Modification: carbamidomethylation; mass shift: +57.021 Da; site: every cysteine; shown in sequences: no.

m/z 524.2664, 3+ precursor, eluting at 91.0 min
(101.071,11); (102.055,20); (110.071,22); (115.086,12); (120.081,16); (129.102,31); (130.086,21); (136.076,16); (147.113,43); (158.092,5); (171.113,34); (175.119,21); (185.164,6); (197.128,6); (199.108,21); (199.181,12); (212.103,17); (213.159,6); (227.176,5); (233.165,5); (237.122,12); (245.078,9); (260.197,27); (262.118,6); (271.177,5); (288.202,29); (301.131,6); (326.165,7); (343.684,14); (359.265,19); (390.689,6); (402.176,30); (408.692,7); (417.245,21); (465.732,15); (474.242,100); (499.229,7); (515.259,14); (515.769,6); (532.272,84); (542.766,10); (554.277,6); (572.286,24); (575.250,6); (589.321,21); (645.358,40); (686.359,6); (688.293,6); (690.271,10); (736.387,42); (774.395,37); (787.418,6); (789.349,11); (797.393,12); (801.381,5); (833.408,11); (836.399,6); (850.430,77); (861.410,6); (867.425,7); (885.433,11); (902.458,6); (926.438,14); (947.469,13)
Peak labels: y1 +R 175.119, y2 +I 288.202, y3 +E 417.245, y4 +D 532.272, y5 +I 645.358, y6 +E 774.395, y7 +Q 902.458, b3 +TYH 402.176, b4 +L 515.259, b5 +G 572.286, b7 +PQ 797.393, b8 +E 926.438, y1-NH3 158.092, y2-NH3 271.177, y7-NH3 885.433, b5-H2O 554.277, b6-H2O++ 326.165, b7-NH3++ 390.689, a2 237.122, imm. Q 101.071, imm. E 102.055, imm. H 110.071, imm. Y 136.076
Candidates:
1. TYHLGPQEIDEIR, very high, 99%
Elemental formula: C69H107N19O23
Theoretical neutral mass: 1569.7787 Da
Precursor error: -0.9 ppm
Share of listed intensity explained: 40%
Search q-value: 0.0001
Neutral mass: 1569.777 Da
Residues whose order the peaks leave open: T1-H3

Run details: The sample comes from Saccharomyces cerevisiae. Protease used: trypsin. The experiment used Orbitrap Exploris 480 as its mass spectrometer.